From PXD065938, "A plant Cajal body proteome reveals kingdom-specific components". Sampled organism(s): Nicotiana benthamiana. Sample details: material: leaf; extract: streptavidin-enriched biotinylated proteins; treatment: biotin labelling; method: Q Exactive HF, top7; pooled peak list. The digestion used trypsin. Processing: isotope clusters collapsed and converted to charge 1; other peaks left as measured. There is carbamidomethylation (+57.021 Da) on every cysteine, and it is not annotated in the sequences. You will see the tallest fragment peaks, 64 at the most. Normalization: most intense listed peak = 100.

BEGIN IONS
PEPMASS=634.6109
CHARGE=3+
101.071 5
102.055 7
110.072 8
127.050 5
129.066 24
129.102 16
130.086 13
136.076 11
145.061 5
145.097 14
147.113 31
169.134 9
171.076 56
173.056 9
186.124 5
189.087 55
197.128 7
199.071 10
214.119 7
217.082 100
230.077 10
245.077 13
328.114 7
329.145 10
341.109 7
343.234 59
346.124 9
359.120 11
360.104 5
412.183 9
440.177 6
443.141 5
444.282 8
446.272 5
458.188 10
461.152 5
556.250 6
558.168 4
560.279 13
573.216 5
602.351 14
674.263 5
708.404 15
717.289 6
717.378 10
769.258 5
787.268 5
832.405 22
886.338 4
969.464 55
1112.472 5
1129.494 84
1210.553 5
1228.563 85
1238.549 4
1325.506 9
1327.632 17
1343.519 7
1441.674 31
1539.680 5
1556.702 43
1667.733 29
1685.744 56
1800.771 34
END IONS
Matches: no peptide assigned
Precursor neutral mass: 1900.811 Da